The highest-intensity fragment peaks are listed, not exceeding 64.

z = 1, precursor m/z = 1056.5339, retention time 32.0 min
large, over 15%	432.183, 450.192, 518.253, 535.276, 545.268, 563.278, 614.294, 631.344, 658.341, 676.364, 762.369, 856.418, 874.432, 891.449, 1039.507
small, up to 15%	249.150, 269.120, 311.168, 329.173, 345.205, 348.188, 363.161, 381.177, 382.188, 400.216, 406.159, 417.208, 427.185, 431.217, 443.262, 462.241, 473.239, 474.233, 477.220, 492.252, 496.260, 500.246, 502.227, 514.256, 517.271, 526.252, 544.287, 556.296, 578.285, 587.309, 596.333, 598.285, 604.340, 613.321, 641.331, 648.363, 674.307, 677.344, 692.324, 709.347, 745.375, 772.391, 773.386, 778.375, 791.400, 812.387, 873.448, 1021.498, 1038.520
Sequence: IYANTINTF
Confidence: 99%
Modifications: none
Chemical formula: C49H73N11O15
Intensity explained: 54%
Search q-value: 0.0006
From protein: EGF-containing fibulin-like extracellular matrix protein 1 (EFEMP1, Q12805)
Position in protein: 418-426
Residues whose order the peaks leave open: I1-A3, N7-T8
Ions assigned: 381.177: y3, 709.347: y6, 348.188: b3, 462.241: b4, 563.278: b5, 676.364: b6, 891.449: b8, 363.161: y3-H2O, 578.285: y5-NH3, 692.324: y6-NH3, 762.369: y7-H2O, 545.268: b5-H2O, 658.341: b6-H2O, 772.391: b7-H2O, 773.386: b7-NH3, 873.448: b8-H2O, 874.432: b8-NH3, 535.276: a5, 648.363: a6, 1038.520: p-H2O, 1039.507: p-NH3, 400.216: int ANTI, 450.192: int YANT

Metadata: The biological source of the sample is Homo sapiens. Sample conditions: material: pleural effusion cells; clinical group: epithelioid malignant pleural mesothelioma; extract: HLA class I peptides (W6/32 immunoprecipitation). No digest: the peptides were measured without adding a protease. The peptides were measured on Bruker Daltonics timsTOF series.